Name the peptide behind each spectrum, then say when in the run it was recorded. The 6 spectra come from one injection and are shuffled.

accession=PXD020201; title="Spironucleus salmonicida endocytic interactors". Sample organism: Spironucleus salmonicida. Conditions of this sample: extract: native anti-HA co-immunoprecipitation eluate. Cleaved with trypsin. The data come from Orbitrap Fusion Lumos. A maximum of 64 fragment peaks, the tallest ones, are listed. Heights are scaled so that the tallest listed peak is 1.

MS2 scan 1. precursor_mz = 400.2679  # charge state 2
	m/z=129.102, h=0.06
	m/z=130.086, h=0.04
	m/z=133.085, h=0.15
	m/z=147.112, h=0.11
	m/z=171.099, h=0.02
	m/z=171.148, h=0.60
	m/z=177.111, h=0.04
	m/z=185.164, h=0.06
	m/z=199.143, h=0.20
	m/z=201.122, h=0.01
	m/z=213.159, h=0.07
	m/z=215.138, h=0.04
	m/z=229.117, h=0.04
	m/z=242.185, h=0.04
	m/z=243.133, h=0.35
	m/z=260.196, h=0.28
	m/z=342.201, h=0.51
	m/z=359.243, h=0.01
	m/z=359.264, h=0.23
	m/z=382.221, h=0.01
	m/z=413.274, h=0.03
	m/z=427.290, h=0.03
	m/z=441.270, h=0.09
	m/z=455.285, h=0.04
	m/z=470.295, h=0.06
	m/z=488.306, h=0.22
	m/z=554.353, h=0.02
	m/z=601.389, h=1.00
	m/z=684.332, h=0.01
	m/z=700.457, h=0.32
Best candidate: VVIEVLK
ID confidence: secure
Not ruled out: none close
Annotation:
	m/z=129.102, h=0.06, assignment=y1-H2O+
	m/z=130.086, h=0.04, assignment=y1-NH3+
	m/z=133.085, h=0.15, assignment=?
	m/z=147.112, h=0.11, assignment=y1+
	m/z=171.099, h=0.02, assignment=?
	m/z=171.148, h=0.60, assignment=a2+
	m/z=177.111, h=0.04, assignment=?
	m/z=185.164, h=0.06, assignment=VI-CO internal
	m/z=199.143, h=0.20, assignment=b2+
	m/z=201.122, h=0.01, assignment=EV-CO internal
	m/z=213.159, h=0.07, assignment=VI internal
	m/z=215.138, h=0.04, assignment=IE-CO internal
	m/z=229.117, h=0.04, assignment=EV internal
	m/z=242.185, h=0.04, assignment=y2-H2O+
	m/z=243.133, h=0.35, assignment=IE internal
	m/z=260.196, h=0.28, assignment=y2+
	m/z=342.201, h=0.51, assignment=VIE internal
	m/z=359.243, h=0.01, assignment=?
	m/z=359.264, h=0.23, assignment=y3+
	m/z=382.221, h=0.01, assignment=?
	m/z=413.274, h=0.03, assignment=a4+
	m/z=427.290, h=0.03, assignment=?
	m/z=441.270, h=0.09, assignment=b4+
	m/z=455.285, h=0.04, assignment=IEVL internal
	m/z=470.295, h=0.06, assignment=y4-H2O+
	m/z=488.306, h=0.22, assignment=y4+
	m/z=554.353, h=0.02, assignment=?
	m/z=601.389, h=1.00, assignment=y5+
	m/z=684.332, h=0.01, assignment=?
	m/z=700.457, h=0.32, assignment=y6+
Retention time: 25.6 min

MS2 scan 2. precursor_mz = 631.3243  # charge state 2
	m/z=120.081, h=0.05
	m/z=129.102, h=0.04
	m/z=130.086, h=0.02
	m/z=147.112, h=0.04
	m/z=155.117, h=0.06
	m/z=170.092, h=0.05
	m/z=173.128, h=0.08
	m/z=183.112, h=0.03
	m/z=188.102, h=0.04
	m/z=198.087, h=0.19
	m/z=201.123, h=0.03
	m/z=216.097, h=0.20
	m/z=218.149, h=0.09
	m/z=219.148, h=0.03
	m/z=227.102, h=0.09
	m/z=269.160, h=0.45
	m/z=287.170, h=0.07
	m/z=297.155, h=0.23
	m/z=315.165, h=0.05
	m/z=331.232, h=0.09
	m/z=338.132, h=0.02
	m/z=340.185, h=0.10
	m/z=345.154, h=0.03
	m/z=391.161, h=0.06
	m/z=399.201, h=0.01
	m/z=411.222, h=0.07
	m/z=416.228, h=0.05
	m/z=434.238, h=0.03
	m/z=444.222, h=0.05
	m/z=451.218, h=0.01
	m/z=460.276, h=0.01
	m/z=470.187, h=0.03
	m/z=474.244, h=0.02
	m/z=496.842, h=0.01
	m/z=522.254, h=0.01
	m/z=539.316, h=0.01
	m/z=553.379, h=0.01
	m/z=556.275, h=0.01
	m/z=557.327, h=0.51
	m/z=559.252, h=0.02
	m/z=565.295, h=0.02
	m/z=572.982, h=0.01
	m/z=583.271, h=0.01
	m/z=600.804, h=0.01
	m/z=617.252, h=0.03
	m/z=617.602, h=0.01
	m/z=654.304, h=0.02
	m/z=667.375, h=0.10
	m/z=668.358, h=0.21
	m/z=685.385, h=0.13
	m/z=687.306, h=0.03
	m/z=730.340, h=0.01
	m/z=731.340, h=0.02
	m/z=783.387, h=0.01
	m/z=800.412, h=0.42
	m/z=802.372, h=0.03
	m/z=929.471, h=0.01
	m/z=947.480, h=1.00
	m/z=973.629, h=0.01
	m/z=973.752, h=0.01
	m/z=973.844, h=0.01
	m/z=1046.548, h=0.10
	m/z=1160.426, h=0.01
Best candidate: GGTVFDQPELAK
ID confidence: secure
Not ruled out: none close
Annotation:
	m/z=120.081, h=0.05, assignment=imm F
	m/z=129.102, h=0.04, assignment=y1-H2O+
	m/z=130.086, h=0.02, assignment=y1-NH3+
	m/z=147.112, h=0.04, assignment=y1+
	m/z=155.117, h=0.06, assignment=?
	m/z=170.092, h=0.05, assignment=?
	m/z=173.128, h=0.08, assignment=?
	m/z=183.112, h=0.03, assignment=?
	m/z=188.102, h=0.04, assignment=a3+
	m/z=198.087, h=0.19, assignment=b3-H2O+
	m/z=201.123, h=0.03, assignment=y2-NH3+
	m/z=216.097, h=0.20, assignment=b3+
	m/z=218.149, h=0.09, assignment=y2+
	m/z=219.148, h=0.03, assignment=?
	m/z=227.102, h=0.09, assignment=PE internal
	m/z=269.160, h=0.45, assignment=?
	m/z=287.170, h=0.07, assignment=a4+
	m/z=297.155, h=0.23, assignment=b4-H2O+
	m/z=315.165, h=0.05, assignment=b4+
	m/z=331.232, h=0.09, assignment=y3+
	m/z=338.132, h=0.02, assignment=?
	m/z=340.185, h=0.10, assignment=PEL internal
	m/z=345.154, h=0.03, assignment=?
	m/z=391.161, h=0.06, assignment=FDQ internal
	m/z=399.201, h=0.01, assignment=?
	m/z=411.222, h=0.07, assignment=PELA internal
	m/z=416.228, h=0.05, assignment=?
	m/z=434.238, h=0.03, assignment=?
	m/z=444.222, h=0.05, assignment=b5-H2O+
	m/z=451.218, h=0.01, assignment=?
	m/z=460.276, h=0.01, assignment=y4+
	m/z=470.187, h=0.03, assignment=DQPE internal
	m/z=474.244, h=0.02, assignment=y8++
	m/z=496.842, h=0.01, assignment=?
	m/z=522.254, h=0.01, assignment=?
	m/z=539.316, h=0.01, assignment=y5-H2O+
	m/z=553.379, h=0.01, assignment=?
	m/z=556.275, h=0.01, assignment=?
	m/z=557.327, h=0.51, assignment=y5+
	m/z=559.252, h=0.02, assignment=b6-H2O+
	m/z=565.295, h=0.02, assignment=y10-H2O++
	m/z=572.982, h=0.01, assignment=?
	m/z=583.271, h=0.01, assignment=?
	m/z=600.804, h=0.01, assignment=?
	m/z=617.252, h=0.03, assignment=?
	m/z=617.602, h=0.01, assignment=?
	m/z=654.304, h=0.02, assignment=?
	m/z=667.375, h=0.10, assignment=y6-H2O+
	m/z=668.358, h=0.21, assignment=y6-NH3+
	m/z=685.385, h=0.13, assignment=y6+
	m/z=687.306, h=0.03, assignment=b7-H2O+
	m/z=730.340, h=0.01, assignment=?
	m/z=731.340, h=0.02, assignment=?
	m/z=783.387, h=0.01, assignment=y7-NH3+
	m/z=800.412, h=0.42, assignment=y7+
	m/z=802.372, h=0.03, assignment=b8+
	m/z=929.471, h=0.01, assignment=y8-H2O+
	m/z=947.480, h=1.00, assignment=y8+
	m/z=973.629, h=0.01, assignment=?
	m/z=973.752, h=0.01, assignment=?
	m/z=973.844, h=0.01, assignment=?
	m/z=1046.548, h=0.10, assignment=y9+
	m/z=1160.426, h=0.01, assignment=?
Retention time: 23.9 min

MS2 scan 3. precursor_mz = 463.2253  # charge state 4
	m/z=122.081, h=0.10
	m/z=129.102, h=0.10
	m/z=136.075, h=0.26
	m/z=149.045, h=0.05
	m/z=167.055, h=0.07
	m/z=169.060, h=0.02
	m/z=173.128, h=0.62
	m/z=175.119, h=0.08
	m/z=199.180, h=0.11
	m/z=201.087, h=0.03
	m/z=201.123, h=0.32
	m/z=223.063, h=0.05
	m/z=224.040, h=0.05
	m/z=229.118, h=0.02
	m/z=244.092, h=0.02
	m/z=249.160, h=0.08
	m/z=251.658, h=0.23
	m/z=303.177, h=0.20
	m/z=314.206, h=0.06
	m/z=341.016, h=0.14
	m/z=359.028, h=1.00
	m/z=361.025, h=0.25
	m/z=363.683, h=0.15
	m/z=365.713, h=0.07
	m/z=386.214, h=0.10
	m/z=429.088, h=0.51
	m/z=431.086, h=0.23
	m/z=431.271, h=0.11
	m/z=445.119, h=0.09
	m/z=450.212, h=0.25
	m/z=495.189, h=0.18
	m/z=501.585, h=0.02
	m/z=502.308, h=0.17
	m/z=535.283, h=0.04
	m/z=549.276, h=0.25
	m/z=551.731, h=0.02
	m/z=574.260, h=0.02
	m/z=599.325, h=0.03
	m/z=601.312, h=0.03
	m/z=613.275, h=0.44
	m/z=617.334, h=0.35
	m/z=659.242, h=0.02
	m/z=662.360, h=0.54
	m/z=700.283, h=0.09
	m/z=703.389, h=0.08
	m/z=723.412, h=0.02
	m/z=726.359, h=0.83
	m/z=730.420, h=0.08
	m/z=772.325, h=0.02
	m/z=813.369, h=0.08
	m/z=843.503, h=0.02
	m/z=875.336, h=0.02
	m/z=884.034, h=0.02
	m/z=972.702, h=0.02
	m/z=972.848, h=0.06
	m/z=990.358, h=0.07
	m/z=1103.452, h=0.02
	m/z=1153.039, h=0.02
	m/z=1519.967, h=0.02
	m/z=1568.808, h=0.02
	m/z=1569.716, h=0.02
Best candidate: QGYYHNEDLIDAKQR
ID confidence: secure
Not ruled out: none close
Annotation:
	m/z=122.081, h=0.10, assignment=?
	m/z=129.102, h=0.10, assignment=?
	m/z=136.075, h=0.26, assignment=imm Y
	m/z=149.045, h=0.05, assignment=?
	m/z=167.055, h=0.07, assignment=?
	m/z=169.060, h=0.02, assignment=b2-NH3+
	m/z=173.128, h=0.62, assignment=?
	m/z=175.119, h=0.08, assignment=y1+
	m/z=199.180, h=0.11, assignment=?
	m/z=201.087, h=0.03, assignment=?
	m/z=201.123, h=0.32, assignment=?
	m/z=223.063, h=0.05, assignment=?
	m/z=224.040, h=0.05, assignment=?
	m/z=229.118, h=0.02, assignment=?
	m/z=244.092, h=0.02, assignment=?
	m/z=249.160, h=0.08, assignment=?
	m/z=251.658, h=0.23, assignment=y4++
	m/z=303.177, h=0.20, assignment=y2+
	m/z=314.206, h=0.06, assignment=?
	m/z=341.016, h=0.14, assignment=?
	m/z=359.028, h=1.00, assignment=?
	m/z=361.025, h=0.25, assignment=?
	m/z=363.683, h=0.15, assignment=?
	m/z=365.713, h=0.07, assignment=y6++
	m/z=386.214, h=0.10, assignment=?
	m/z=429.088, h=0.51, assignment=?
	m/z=431.086, h=0.23, assignment=?
	m/z=431.271, h=0.11, assignment=y3+
	m/z=445.119, h=0.09, assignment=?
	m/z=450.212, h=0.25, assignment=?
	m/z=495.189, h=0.18, assignment=b4-NH3+
	m/z=501.585, h=0.02, assignment=?
	m/z=502.308, h=0.17, assignment=y4+
	m/z=535.283, h=0.04, assignment=y9-H2O++
	m/z=549.276, h=0.25, assignment=?
	m/z=551.731, h=0.02, assignment=b9-H2O++
	m/z=574.260, h=0.02, assignment=?
	m/z=599.325, h=0.03, assignment=y5-H2O+
	m/z=601.312, h=0.03, assignment=y10++
	m/z=613.275, h=0.44, assignment=?
	m/z=617.334, h=0.35, assignment=y5+
	m/z=659.242, h=0.02, assignment=?
	m/z=662.360, h=0.54, assignment=?
	m/z=700.283, h=0.09, assignment=?
	m/z=703.389, h=0.08, assignment=?
	m/z=723.412, h=0.02, assignment=?
	m/z=726.359, h=0.83, assignment=?
	m/z=730.420, h=0.08, assignment=y6+
	m/z=772.325, h=0.02, assignment=?
	m/z=813.369, h=0.08, assignment=?
	m/z=843.503, h=0.02, assignment=y7+
	m/z=875.336, h=0.02, assignment=b7-NH3+
	m/z=884.034, h=0.02, assignment=?
	m/z=972.702, h=0.02, assignment=?
	m/z=972.848, h=0.06, assignment=?
	m/z=990.358, h=0.07, assignment=b8-NH3+
	m/z=1103.452, h=0.02, assignment=?
	m/z=1153.039, h=0.02, assignment=?
	m/z=1519.967, h=0.02, assignment=?
	m/z=1568.808, h=0.02, assignment=?
	m/z=1569.716, h=0.02, assignment=?
Retention time: 20.9 min

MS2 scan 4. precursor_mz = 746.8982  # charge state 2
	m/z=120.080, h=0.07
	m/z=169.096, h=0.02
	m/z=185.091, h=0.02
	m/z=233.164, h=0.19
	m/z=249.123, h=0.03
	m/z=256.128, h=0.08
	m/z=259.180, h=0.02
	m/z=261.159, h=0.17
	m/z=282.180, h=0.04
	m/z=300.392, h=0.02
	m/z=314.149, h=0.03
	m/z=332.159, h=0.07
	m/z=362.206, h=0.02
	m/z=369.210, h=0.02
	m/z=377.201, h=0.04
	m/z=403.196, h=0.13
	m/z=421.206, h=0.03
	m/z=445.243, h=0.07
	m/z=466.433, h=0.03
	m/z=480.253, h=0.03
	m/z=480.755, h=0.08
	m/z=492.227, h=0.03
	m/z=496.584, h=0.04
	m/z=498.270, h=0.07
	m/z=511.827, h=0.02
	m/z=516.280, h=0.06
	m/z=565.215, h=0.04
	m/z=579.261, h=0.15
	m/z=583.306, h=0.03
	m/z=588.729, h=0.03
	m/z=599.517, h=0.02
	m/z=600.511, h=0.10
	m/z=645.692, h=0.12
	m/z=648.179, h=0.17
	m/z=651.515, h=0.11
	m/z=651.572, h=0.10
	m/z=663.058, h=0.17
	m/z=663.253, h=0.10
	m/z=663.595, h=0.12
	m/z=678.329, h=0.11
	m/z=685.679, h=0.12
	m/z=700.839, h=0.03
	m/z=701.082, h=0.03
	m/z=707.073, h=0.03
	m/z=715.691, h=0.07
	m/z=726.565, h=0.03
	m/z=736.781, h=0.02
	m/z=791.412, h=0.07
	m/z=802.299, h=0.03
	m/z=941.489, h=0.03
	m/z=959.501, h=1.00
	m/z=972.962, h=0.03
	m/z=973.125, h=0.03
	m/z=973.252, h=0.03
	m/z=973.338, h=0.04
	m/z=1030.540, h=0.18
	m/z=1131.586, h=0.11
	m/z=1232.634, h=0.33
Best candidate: IFTTAPALVSDTEK
ID confidence: secure
Not ruled out: none close
Annotation:
	m/z=120.080, h=0.07, assignment=imm F
	m/z=169.096, h=0.02, assignment=AP internal
	m/z=185.091, h=0.02, assignment=?
	m/z=233.164, h=0.19, assignment=a2+
	m/z=249.123, h=0.03, assignment=FT internal
	m/z=256.128, h=0.08, assignment=?
	m/z=259.180, h=0.02, assignment=?
	m/z=261.159, h=0.17, assignment=b2+
	m/z=282.180, h=0.04, assignment=PAL internal
	m/z=300.392, h=0.02, assignment=?
	m/z=314.149, h=0.03, assignment=?
	m/z=332.159, h=0.07, assignment=?
	m/z=362.206, h=0.02, assignment=b3+
	m/z=369.210, h=0.02, assignment=?
	m/z=377.201, h=0.04, assignment=y3+
	m/z=403.196, h=0.13, assignment=?
	m/z=421.206, h=0.03, assignment=FTTA internal
	m/z=445.243, h=0.07, assignment=b4-H2O+
	m/z=466.433, h=0.03, assignment=?
	m/z=480.253, h=0.03, assignment=y9++
	m/z=480.755, h=0.08, assignment=?
	m/z=492.227, h=0.03, assignment=y4+
	m/z=496.584, h=0.04, assignment=?
	m/z=498.270, h=0.07, assignment=?
	m/z=511.827, h=0.02, assignment=?
	m/z=516.280, h=0.06, assignment=b5-H2O+
	m/z=565.215, h=0.04, assignment=?
	m/z=579.261, h=0.15, assignment=y5+
	m/z=583.306, h=0.03, assignment=PALVSD internal
	m/z=588.729, h=0.03, assignment=?
	m/z=599.517, h=0.02, assignment=?
	m/z=600.511, h=0.10, assignment=?
	m/z=645.692, h=0.12, assignment=?
	m/z=648.179, h=0.17, assignment=?
	m/z=651.515, h=0.11, assignment=?
	m/z=651.572, h=0.10, assignment=?
	m/z=663.058, h=0.17, assignment=?
	m/z=663.253, h=0.10, assignment=?
	m/z=663.595, h=0.12, assignment=?
	m/z=678.329, h=0.11, assignment=y6+
	m/z=685.679, h=0.12, assignment=?
	m/z=700.839, h=0.03, assignment=?
	m/z=701.082, h=0.03, assignment=?
	m/z=707.073, h=0.03, assignment=?
	m/z=715.691, h=0.07, assignment=?
	m/z=726.565, h=0.03, assignment=?
	m/z=736.781, h=0.02, assignment=?
	m/z=791.412, h=0.07, assignment=y7+
	m/z=802.299, h=0.03, assignment=?
	m/z=941.489, h=0.03, assignment=y9-H2O+
	m/z=959.501, h=1.00, assignment=y9+
	m/z=972.962, h=0.03, assignment=?
	m/z=973.125, h=0.03, assignment=?
	m/z=973.252, h=0.03, assignment=?
	m/z=973.338, h=0.04, assignment=?
	m/z=1030.540, h=0.18, assignment=y10+
	m/z=1131.586, h=0.11, assignment=y11+
	m/z=1232.634, h=0.33, assignment=y12+
Retention time: 26.6 min

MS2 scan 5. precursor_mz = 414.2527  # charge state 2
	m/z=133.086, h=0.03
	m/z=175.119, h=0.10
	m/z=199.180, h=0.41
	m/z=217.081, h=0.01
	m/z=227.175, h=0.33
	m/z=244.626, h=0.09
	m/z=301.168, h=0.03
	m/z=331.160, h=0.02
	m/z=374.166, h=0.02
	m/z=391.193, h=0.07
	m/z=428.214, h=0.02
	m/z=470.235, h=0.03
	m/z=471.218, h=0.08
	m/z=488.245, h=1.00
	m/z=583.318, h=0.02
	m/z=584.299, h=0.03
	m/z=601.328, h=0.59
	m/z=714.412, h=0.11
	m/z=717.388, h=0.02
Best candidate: LLLPSER
ID confidence: secure
Not ruled out: none close
Annotation:
	m/z=133.086, h=0.03, assignment=?
	m/z=175.119, h=0.10, assignment=y1+
	m/z=199.180, h=0.41, assignment=a2+
	m/z=217.081, h=0.01, assignment=SE internal
	m/z=227.175, h=0.33, assignment=b2+
	m/z=244.626, h=0.09, assignment=y4++
	m/z=301.168, h=0.03, assignment=y5++
	m/z=331.160, h=0.02, assignment=?
	m/z=374.166, h=0.02, assignment=y3-NH3+
	m/z=391.193, h=0.07, assignment=y3+
	m/z=428.214, h=0.02, assignment=?
	m/z=470.235, h=0.03, assignment=y4-H2O+
	m/z=471.218, h=0.08, assignment=y4-NH3+
	m/z=488.245, h=1.00, assignment=y4+
	m/z=583.318, h=0.02, assignment=y5-H2O+
	m/z=584.299, h=0.03, assignment=y5-NH3+
	m/z=601.328, h=0.59, assignment=y5+
	m/z=714.412, h=0.11, assignment=y6+
	m/z=717.388, h=0.02, assignment=?
Retention time: 23.4 min

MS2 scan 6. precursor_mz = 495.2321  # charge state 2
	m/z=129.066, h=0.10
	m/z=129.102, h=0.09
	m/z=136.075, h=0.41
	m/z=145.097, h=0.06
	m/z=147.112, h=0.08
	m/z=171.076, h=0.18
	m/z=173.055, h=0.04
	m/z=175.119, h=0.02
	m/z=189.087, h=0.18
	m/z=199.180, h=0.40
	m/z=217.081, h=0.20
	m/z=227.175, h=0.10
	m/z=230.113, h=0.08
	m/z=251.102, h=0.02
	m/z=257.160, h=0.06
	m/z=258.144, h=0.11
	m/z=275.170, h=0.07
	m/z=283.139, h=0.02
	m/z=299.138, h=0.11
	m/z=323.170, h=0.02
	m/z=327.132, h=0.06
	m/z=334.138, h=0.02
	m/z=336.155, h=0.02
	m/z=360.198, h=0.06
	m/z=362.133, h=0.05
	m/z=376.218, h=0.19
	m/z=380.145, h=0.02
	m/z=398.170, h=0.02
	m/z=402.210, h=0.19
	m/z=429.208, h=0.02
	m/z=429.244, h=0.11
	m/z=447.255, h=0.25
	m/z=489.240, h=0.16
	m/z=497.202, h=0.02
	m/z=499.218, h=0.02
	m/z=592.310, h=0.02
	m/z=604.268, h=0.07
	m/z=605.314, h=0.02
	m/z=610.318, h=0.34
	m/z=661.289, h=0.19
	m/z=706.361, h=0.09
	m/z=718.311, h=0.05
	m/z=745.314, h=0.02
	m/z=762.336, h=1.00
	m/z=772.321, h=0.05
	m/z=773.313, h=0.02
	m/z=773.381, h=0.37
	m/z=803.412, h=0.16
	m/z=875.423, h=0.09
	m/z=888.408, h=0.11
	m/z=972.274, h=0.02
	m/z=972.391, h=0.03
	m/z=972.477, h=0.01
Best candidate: TDYYATQK
ID confidence: secure
Not ruled out: none close
Annotation:
	m/z=129.066, h=0.10, assignment=?
	m/z=129.102, h=0.09, assignment=y1-H2O+
	m/z=136.075, h=0.41, assignment=imm Y
	m/z=145.097, h=0.06, assignment=?
	m/z=147.112, h=0.08, assignment=y1+
	m/z=171.076, h=0.18, assignment=?
	m/z=173.055, h=0.04, assignment=?
	m/z=175.119, h=0.02, assignment=?
	m/z=189.087, h=0.18, assignment=a2+
	m/z=199.180, h=0.40, assignment=?
	m/z=217.081, h=0.20, assignment=b2+
	m/z=227.175, h=0.10, assignment=?
	m/z=230.113, h=0.08, assignment=TQ internal
	m/z=251.102, h=0.02, assignment=?
	m/z=257.160, h=0.06, assignment=y2-H2O+
	m/z=258.144, h=0.11, assignment=y2-NH3+
	m/z=275.170, h=0.07, assignment=y2+
	m/z=283.139, h=0.02, assignment=?
	m/z=299.138, h=0.11, assignment=YY-CO internal
	m/z=323.170, h=0.02, assignment=?
	m/z=327.132, h=0.06, assignment=YY internal
	m/z=334.138, h=0.02, assignment=?
	m/z=336.155, h=0.02, assignment=YAT internal
	m/z=360.198, h=0.06, assignment=?
	m/z=362.133, h=0.05, assignment=b3-H2O+
	m/z=376.218, h=0.19, assignment=y3+
	m/z=380.145, h=0.02, assignment=b3+
	m/z=398.170, h=0.02, assignment=YYA internal
	m/z=402.210, h=0.19, assignment=?
	m/z=429.208, h=0.02, assignment=?
	m/z=429.244, h=0.11, assignment=y4-H2O+
	m/z=447.255, h=0.25, assignment=y4+
	m/z=489.240, h=0.16, assignment=?
	m/z=497.202, h=0.02, assignment=?
	m/z=499.218, h=0.02, assignment=YYAT internal
	m/z=592.310, h=0.02, assignment=y5-H2O+
	m/z=604.268, h=0.07, assignment=?
	m/z=605.314, h=0.02, assignment=?
	m/z=610.318, h=0.34, assignment=y5+
	m/z=661.289, h=0.19, assignment=?
	m/z=706.361, h=0.09, assignment=?
	m/z=718.311, h=0.05, assignment=?
	m/z=745.314, h=0.02, assignment=?
	m/z=762.336, h=1.00, assignment=?
	m/z=772.321, h=0.05, assignment=?
	m/z=773.313, h=0.02, assignment=?
	m/z=773.381, h=0.37, assignment=y6+
	m/z=803.412, h=0.16, assignment=?
	m/z=875.423, h=0.09, assignment=?
	m/z=888.408, h=0.11, assignment=y7+
	m/z=972.274, h=0.02, assignment=?
	m/z=972.391, h=0.03, assignment=?
	m/z=972.477, h=0.01, assignment=?
Retention time: 15.0 min